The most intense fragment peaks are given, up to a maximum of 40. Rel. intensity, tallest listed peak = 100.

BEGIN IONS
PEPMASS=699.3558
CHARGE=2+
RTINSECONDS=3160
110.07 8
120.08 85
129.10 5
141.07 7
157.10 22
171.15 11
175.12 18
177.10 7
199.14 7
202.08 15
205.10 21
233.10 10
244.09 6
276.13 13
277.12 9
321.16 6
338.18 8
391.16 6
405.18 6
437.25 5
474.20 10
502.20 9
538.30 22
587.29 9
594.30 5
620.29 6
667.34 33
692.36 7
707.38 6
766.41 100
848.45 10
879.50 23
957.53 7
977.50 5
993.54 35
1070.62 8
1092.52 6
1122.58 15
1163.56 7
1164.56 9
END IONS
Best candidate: AGFENIVETVYR - secure, 99%
Explained intensity: 66%
Backbone bonds with an ion: 9 of 11
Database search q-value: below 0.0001
Protein: Methyltransferase (FUG_LOCUS211505, A0A2H3HCI9)
Location: 233-244
Protein's organism: Gibberella zeae
Observed mass: 1396.697 Da
Residues the ladder does not order: A1-F3
Matched peaks:
- F immonium, 120.08
- y1, 175.12
- internal-EN, 244.09
- b3, 276.13
- internal-FE, 277.12
- y2-17, 321.16
- y2, 338.18
- internal-FEN, 391.16
- b4, 405.18
- y3, 437.25
- b5-17, 502.20
- y4, 538.30
- y5, 667.34
- y6, 766.41
- y7, 879.50
- y8, 993.54
- y9, 1122.58

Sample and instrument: The sample analysed here came from Fusarium graminearum. Conditions of this sample: extract: stress granule-enriched fraction. Digestion enzyme: trypsin. The instrument used was Q Exactive.